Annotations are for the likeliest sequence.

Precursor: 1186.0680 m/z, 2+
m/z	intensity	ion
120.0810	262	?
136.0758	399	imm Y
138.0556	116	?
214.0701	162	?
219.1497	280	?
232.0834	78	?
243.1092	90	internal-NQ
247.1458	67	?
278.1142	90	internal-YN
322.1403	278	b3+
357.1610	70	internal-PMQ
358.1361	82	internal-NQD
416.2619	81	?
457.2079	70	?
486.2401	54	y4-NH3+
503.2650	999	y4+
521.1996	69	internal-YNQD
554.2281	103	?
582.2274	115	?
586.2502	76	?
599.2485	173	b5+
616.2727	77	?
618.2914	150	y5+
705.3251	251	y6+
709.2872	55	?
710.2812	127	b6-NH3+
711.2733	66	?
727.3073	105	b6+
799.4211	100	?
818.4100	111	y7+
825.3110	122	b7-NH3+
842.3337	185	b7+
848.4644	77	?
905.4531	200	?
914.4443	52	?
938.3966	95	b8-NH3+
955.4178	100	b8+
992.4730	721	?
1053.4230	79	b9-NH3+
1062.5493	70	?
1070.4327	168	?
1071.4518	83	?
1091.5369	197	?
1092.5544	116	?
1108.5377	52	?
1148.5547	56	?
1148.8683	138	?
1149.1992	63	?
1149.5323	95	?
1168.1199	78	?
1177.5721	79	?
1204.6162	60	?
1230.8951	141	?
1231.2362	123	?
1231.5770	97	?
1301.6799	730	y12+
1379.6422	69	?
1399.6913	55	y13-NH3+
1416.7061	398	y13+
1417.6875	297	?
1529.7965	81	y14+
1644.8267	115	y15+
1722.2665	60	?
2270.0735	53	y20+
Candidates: {"TGYYNQDIDP[+15.9949]LVASLSDPMQK": "strong"}
PTMs: oxidation on P10; Mass error: +7.0 ppm; Explained intensity: 51%; Organism: Cellulophaga lytica; Residues whose order the peaks leave open: G2-Y3, Y4-N5, P10-S14, P18-K21

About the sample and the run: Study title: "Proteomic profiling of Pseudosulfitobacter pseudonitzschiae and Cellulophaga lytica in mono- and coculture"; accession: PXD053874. The study covers Cellulophaga lytica and Pseudosulfitobacter pseudonitzschiae. The proteins underwent trypsin digestion. Tandem mass spectra were obtained on Orbitrap Exploris 480 by means of HCD fragmentation.